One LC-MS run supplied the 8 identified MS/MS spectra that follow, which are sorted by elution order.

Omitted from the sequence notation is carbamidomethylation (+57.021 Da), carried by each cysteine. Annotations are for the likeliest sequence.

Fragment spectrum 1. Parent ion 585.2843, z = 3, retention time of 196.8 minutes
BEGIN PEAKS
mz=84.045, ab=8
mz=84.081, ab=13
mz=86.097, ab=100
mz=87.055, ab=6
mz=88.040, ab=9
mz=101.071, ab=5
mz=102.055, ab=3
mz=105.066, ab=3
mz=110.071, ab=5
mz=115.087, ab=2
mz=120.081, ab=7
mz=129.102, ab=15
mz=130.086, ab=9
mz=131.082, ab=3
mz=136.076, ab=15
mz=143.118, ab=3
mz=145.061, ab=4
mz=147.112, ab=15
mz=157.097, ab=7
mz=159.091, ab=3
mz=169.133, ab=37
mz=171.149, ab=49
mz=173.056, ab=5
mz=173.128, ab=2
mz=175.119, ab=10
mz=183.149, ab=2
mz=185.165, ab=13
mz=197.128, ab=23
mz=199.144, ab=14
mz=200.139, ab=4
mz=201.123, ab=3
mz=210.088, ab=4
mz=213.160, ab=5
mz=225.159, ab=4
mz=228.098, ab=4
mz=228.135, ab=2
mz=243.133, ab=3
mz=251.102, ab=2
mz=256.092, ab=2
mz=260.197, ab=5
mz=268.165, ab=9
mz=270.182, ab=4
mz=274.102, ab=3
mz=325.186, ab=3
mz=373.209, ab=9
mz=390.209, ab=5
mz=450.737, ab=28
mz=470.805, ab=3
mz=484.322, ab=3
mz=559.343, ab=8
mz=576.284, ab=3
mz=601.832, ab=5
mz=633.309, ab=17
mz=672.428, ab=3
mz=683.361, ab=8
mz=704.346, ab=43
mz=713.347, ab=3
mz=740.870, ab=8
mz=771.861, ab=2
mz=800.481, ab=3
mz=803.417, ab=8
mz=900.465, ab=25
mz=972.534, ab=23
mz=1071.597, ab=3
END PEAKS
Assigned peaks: 86.097 is immonium L/I, 129.102 is y1-H2O, 147.112 is y1, 136.076 is immonium Y, 84.081 is immonium K-NH3, 88.040 is a1, 130.086 is y1-NH3, 84.045 is immonium E-H2O, 740.870 is y12++, 683.361 is y11++, 120.081 is immonium F, 87.055 is immonium N, 173.056 is b2, 601.832 is y10++, 260.197 is y2, 145.061 is a2, 102.055 is immonium E, 274.102 is b3, 256.092 is b3-H2O
Matches:
- DGTDYIRPFDEANIK (90%)
Modified residues: none; Chemical formula: C77H116N20O27; Theoretical neutral mass: 1752.8319 Da; Precursor mass error: -0.5 ppm; Bond coverage: 6 of 14; Measured neutral mass: 1752.831 Da

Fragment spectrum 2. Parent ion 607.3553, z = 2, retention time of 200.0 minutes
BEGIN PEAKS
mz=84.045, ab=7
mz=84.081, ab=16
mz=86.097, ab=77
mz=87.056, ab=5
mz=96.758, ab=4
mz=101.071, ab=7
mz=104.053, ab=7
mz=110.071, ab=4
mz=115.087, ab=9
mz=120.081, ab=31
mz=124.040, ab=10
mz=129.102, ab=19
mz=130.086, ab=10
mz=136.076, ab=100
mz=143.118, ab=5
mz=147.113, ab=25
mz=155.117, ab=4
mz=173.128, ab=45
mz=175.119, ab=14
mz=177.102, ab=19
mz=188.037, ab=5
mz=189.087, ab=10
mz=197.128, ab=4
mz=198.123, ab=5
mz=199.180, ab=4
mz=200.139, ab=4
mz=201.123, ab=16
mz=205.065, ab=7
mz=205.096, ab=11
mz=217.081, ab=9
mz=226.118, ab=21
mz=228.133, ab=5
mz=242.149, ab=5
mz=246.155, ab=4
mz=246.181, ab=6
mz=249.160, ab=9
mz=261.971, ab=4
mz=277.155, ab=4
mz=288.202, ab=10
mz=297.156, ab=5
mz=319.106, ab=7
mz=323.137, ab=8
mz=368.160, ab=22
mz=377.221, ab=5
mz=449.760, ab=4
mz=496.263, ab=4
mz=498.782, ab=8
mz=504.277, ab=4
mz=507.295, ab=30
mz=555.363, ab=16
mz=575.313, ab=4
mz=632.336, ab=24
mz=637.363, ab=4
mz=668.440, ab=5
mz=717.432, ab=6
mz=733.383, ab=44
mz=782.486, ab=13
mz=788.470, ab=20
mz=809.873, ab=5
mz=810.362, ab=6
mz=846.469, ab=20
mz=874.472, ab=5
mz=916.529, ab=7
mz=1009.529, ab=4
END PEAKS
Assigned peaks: 86.097 is immonium L/I, 173.128 is a2, 507.295 is y9++, 147.113 is y1, 788.470 is y7, 129.102 is y1-H2O, 201.123 is b2, 84.081 is immonium K-NH3, 130.086 is y1-NH3, 498.782 is y9-NH3++, 104.053 is immonium M, 101.071 is immonium Q, 84.045 is immonium Q-NH3, 916.529 is y8, 717.432 is y6, 246.181 is y2, 297.156 is PQA internal, 377.221 is y3, 87.056 is immonium N, 637.363 is PQALNI internal
Matches:
- LSPQALNIMVK (99%)
Modified residues: none; Chemical formula: C54H96N14O15S; Theoretical neutral mass: 1212.6900 Da; Precursor mass error: +5.0 ppm; Bond coverage: 7 of 10; Measured neutral mass: 1212.696 Da
Probably co-isolated: GFYLTGASELR/2 at m/z 607.31, with 175.119 is y1, 205.096 is b2, 288.202 is y2, 368.160 is b3, 504.277 is y4, 575.313 is y5, 632.336 is y6, 733.383 is y7, 846.469 is y8, 1009.529 is y9

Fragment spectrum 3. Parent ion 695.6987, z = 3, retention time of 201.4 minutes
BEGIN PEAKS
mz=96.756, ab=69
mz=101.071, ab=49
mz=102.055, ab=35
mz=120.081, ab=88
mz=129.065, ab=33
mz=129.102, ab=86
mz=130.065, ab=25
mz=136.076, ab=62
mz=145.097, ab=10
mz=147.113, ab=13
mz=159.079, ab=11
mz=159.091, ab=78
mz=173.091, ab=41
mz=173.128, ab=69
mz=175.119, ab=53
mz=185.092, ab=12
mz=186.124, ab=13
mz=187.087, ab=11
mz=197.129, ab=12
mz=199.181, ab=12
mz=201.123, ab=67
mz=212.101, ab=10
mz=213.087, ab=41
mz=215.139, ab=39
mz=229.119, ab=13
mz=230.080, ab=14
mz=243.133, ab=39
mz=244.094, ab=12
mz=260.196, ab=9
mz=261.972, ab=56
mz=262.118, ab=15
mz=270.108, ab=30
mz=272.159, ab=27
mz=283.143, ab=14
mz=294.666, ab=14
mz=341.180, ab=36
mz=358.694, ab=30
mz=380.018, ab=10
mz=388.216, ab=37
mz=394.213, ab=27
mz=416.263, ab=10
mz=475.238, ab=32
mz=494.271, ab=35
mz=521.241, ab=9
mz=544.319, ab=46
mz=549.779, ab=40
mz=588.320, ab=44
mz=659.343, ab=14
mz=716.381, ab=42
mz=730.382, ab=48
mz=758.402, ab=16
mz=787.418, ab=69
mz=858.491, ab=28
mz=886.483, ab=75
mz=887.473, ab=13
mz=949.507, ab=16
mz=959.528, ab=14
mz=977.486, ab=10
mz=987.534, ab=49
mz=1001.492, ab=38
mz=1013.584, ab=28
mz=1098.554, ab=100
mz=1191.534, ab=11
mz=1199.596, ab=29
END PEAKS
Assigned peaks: 1098.554 is y11, 120.081 is immonium F, 886.483 is b8, 173.128 is VT-CO internal, 787.418 is b7, 201.123 is VT internal, 175.119 is y1, 101.071 is immonium Q, 987.534 is b9, 730.382 is y7, 544.319 is y5, 588.320 is b5, 716.381 is b6, 213.087 is PD internal, 549.779 is y11++, 1001.492 is y10, 494.271 is b9++, 129.065 is AG internal, 475.238 is b4, 358.694 is b6++, 270.108 is PDG internal, 858.491 is a8, 272.159 is AVT internal, 394.213 is b7++, 262.118 is NF internal, 659.343 is y6, 294.666 is b5++, 229.119 is b4-H2O++, 244.094 is DQ internal, 185.092 is PD-CO internal, 416.263 is y4
Matches:
- RGNFIQAVTPDGVADQAGLR (99%)
Modified residues: none; Chemical formula: C89H145N29O29; Theoretical neutral mass: 2084.0763 Da; Precursor mass error: -1.0 ppm; Bond coverage: 12 of 19; Measured neutral mass: 2084.074 Da

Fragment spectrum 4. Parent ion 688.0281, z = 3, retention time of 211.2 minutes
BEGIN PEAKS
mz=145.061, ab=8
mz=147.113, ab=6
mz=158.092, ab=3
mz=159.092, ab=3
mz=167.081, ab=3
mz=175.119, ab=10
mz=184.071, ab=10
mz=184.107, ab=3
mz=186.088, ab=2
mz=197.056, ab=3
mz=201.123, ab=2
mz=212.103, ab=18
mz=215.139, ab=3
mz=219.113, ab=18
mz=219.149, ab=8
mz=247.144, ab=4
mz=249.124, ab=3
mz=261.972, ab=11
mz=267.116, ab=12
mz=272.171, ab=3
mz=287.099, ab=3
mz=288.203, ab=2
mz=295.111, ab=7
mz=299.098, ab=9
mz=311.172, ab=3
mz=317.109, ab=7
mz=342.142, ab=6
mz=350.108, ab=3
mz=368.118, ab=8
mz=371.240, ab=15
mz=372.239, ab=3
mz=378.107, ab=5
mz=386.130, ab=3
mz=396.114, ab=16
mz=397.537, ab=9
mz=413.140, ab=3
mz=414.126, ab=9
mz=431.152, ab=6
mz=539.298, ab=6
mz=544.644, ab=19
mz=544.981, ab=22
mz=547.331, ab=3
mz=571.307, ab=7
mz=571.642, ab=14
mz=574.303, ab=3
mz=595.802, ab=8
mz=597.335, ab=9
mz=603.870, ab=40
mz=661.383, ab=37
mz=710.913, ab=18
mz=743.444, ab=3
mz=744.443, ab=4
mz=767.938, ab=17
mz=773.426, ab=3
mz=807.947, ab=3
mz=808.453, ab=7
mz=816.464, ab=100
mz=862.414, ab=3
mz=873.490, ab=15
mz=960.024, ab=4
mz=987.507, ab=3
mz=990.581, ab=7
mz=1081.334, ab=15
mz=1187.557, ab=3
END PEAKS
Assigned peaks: 816.464 is y14++, 603.870 is y10++, 661.383 is y11++, 212.103 is NP internal, 710.913 is y12++, 767.938 is y13++, 371.240 is y3, 873.490 is y15++, 184.071 is b3-H2O, 175.119 is y1, 597.335 is y5, 299.098 is b4-H2O, 414.126 is b5-NH3, 145.061 is b2, 317.109 is b4, 431.152 is b5, 547.331 is y9++, 807.947 is y14-NH3++, 413.140 is b5-H2O, 158.092 is y1-NH3, 311.172 is PNV internal, 272.171 is y2, 184.107 is NP-CO internal, 287.099 is GDN internal
Matches:
- GSGDNPNVDINILRPEVPR (99%)
Modified residues: none; Chemical formula: C87H144N28O30; Theoretical neutral mass: 2061.0603 Da; Precursor mass error: +1.0 ppm; Bond coverage: 12 of 18; Measured neutral mass: 2061.062 Da

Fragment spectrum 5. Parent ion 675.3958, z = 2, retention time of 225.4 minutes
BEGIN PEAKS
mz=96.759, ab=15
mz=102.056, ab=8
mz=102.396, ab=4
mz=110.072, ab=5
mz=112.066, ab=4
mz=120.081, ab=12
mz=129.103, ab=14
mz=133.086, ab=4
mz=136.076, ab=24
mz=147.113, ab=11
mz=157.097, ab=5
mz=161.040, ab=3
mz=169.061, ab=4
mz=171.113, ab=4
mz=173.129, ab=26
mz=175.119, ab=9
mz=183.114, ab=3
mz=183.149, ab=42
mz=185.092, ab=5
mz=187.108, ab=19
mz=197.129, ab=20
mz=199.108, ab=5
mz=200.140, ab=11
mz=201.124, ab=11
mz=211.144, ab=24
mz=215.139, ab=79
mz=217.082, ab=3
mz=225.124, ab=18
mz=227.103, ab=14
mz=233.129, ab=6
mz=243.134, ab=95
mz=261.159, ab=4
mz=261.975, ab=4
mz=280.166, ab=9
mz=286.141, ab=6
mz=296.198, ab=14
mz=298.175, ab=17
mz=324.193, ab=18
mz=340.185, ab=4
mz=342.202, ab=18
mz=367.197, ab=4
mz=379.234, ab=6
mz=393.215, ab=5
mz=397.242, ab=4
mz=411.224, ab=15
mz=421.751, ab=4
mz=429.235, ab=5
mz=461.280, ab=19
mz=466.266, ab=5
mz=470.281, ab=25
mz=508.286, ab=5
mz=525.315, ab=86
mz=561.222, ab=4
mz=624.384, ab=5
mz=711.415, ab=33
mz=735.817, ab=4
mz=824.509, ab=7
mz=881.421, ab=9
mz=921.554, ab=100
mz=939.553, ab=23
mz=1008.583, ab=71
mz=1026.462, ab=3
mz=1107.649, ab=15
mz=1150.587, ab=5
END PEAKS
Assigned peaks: 921.554 is y9, 243.134 is b2, 525.315 is y5, 215.139 is a2, 1008.583 is y10, 183.149 is PI-CO internal, 711.415 is y7, 173.129 is IS-CO internal, 211.144 is PI internal, 197.129 is VP internal, 461.280 is y9++, 187.108 is VS internal, 324.193 is b3-H2O, 225.124 is b2-H2O, 342.202 is b3, 298.175 is SPI internal, 411.224 is b4-H2O, 1107.649 is y11, 201.124 is IS internal, 175.119 is y1, 280.166 is SPI-H2O internal, 102.056 is a1, 185.092 is SP internal, 157.097 is SP-CO internal, 624.384 is y6, 429.235 is b4, 397.242 is LVSP internal, 183.114 is IS-H2O internal
Matches:
- ELVSPISVPGPVR (99%)
Modified residues: none; Chemical formula: C61H104N16O18; Theoretical neutral mass: 1348.7715 Da; Precursor mass error: +4.1 ppm; Bond coverage: 7 of 12; Measured neutral mass: 1348.777 Da

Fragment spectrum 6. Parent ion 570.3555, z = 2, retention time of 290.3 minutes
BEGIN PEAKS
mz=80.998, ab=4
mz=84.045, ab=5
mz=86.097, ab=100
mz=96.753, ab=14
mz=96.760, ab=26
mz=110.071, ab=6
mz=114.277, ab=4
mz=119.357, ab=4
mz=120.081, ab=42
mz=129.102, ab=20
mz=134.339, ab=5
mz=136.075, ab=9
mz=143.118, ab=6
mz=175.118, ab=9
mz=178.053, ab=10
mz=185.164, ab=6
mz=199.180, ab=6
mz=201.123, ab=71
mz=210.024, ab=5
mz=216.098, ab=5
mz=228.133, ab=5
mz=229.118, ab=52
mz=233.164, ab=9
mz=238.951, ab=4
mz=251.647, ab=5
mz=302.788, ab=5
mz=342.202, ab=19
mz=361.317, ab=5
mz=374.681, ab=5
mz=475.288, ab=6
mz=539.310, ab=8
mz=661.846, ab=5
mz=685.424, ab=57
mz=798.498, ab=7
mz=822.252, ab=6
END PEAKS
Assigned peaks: 86.097 is immonium L/I, 201.123 is a2, 685.424 is y6, 229.118 is b2, 129.102 is y1-H2O, 342.202 is b3, 475.288 is y4, 84.045 is immonium Q-NH3, 216.098 is SQ internal
Matches:
- DILLPLSQLK (90%)
Modified residues: none; Chemical formula: C53H94N12O15; Theoretical neutral mass: 1138.6962 Da; Precursor mass error: +0.3 ppm; Bond coverage: 4 of 9; Measured neutral mass: 1138.696 Da

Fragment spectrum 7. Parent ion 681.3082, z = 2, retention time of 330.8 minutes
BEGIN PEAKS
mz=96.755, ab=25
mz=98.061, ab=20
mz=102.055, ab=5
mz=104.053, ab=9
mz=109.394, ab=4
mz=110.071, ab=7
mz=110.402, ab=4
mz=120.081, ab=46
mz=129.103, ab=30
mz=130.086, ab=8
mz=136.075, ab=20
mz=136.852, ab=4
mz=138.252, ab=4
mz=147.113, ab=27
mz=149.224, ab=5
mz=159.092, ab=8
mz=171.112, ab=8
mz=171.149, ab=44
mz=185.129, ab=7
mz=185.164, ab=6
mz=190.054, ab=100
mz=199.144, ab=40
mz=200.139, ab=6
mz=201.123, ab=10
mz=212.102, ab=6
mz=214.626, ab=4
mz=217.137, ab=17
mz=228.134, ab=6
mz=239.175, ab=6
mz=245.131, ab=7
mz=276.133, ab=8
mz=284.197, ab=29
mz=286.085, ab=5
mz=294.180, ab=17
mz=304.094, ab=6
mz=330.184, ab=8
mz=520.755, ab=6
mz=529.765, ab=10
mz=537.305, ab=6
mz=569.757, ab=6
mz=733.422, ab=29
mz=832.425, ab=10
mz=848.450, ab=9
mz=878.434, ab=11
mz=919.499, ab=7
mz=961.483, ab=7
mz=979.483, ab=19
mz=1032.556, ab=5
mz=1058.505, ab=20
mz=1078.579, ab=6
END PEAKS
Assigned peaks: 190.054 is b1, 120.081 is immonium F, 129.103 is y1-H2O, 147.113 is y1, 136.075 is immonium Y, 1058.505 is y8, 294.180 is y2, 529.765 is y8++, 832.425 is y6, 104.053 is immonium M, 130.086 is y1-NH3, 961.483 is y7, 304.094 is b2, 537.305 is y4-NH3, 520.755 is y8-H2O++, 212.102 is NP internal, 286.085 is b2-H2O, 102.055 is immonium E
Matches:
- (ac)-M(ox)NPEYDFLFK (99%)
Modified residues: acetylation on the N-terminus and oxidation on M1; Chemical formula: C64H88N12O19S; Theoretical neutral mass: 1360.6009 Da; Precursor mass error: +0.7 ppm; Bond coverage: 6 of 9; Measured neutral mass: 1360.602 Da

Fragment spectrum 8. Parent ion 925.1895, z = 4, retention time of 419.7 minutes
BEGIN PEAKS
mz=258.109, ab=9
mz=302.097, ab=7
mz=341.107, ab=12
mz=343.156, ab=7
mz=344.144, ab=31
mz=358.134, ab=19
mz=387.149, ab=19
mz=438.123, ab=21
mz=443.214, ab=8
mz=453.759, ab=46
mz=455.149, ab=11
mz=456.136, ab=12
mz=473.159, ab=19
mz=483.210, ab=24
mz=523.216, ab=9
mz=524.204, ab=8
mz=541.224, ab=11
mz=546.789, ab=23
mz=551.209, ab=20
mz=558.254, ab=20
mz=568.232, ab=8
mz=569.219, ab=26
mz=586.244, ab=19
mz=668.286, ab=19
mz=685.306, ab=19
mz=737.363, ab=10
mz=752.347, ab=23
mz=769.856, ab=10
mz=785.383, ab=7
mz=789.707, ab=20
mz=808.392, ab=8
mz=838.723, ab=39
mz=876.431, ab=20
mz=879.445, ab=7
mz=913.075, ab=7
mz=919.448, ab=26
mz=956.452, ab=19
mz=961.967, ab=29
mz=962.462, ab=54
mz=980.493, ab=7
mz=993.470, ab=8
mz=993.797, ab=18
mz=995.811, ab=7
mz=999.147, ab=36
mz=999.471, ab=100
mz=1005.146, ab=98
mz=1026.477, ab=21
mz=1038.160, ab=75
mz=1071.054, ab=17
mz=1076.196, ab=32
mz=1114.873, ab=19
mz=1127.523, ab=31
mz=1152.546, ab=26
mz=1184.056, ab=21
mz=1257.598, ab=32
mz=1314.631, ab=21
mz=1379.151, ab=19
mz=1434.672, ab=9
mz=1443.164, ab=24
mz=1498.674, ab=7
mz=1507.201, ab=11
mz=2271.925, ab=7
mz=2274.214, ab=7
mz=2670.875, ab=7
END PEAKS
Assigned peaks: 1005.146 is y25+++, 1038.160 is y26+++, 962.462 is y24+++, 453.759 is y7++, 838.723 is y21+++, 1257.598 is y21++, 1127.523 is y19++, 344.144 is DDL internal, 961.967 is y16++, 569.219 is b6-NH3, 1152.546 is y29+++, 919.448 is y23+++, 1443.164 is y24++, 546.789 is y9++, 1184.056 is y20++, 789.707 is y20+++, 876.431 is y22+++, 358.134 is b4, 387.149 is QEE internal, 473.159 is b5, 586.244 is b6, 668.286 is b7-NH3, 685.306 is b7, 341.107 is b4-NH3, 456.136 is b5-NH3, 1507.201 is y25++, 455.149 is b5-H2O, 769.856 is y13++, 1434.672 is y24-NH3++, 258.109 is QE internal, 568.232 is b6-H2O, 443.214 is DDLV internal, 1498.674 is y25-NH3++, 302.097 is ADD internal
Matches:
- NGADDLVQEELFISEDIRDAMEDADNRFTQLK (90%)
Modified residues: none; Chemical formula: C156H245N43O59S; Theoretical neutral mass: 3696.7213 Da; Precursor mass error: +2.0 ppm; Bond coverage: 15 of 31; Measured neutral mass: 3696.729 Da

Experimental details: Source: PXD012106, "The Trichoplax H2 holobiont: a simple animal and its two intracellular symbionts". Source species: Trichoplax sp. H2. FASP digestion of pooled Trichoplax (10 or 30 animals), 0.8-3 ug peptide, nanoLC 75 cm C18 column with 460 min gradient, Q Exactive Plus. Experimental condition: material: whole animals. Peptides were generated by digestion with trypsin. Peptides were fragmented with HCD.